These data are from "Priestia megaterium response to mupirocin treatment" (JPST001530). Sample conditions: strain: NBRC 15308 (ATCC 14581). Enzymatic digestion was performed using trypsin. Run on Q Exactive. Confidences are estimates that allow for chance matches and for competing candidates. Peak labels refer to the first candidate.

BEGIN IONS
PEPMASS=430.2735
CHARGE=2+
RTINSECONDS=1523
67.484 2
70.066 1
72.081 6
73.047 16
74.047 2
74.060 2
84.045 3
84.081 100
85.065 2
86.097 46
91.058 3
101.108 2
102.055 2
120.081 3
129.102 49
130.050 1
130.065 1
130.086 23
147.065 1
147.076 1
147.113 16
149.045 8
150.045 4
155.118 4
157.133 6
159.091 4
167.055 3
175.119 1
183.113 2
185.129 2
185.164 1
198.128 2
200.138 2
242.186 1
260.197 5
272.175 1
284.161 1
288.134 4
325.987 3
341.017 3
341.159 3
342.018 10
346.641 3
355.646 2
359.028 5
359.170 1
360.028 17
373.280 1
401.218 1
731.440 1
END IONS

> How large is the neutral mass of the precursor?
Using (m/z − 1.00728) × 2, the mass is 858.532 Da.

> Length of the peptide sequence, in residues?
Peptide length = 7 residues.

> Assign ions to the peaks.
147.113 [y1], 260.197 [y2], 373.280 [y3], 731.440 [y6], 200.138 [b2], 129.102 [y1-18], 130.086 [y1-17], 242.186 [y2-18], 183.113 [b2-17], 284.161 [b3-17], 101.108 [a1], 341.159 [int ATW-18], 359.170 [int ATW], 401.218 [int TWI], 74.060 [imm T], 84.081 [imm K-17], 86.097 [imm L/I], 159.091 [imm W]

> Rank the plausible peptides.
* KATWILK (very strong, 99%)

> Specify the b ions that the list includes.
b2.

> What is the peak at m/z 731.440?
m/z 731.440 is identified as y6, representing the last 6 residues (ATWILK), charge 1+.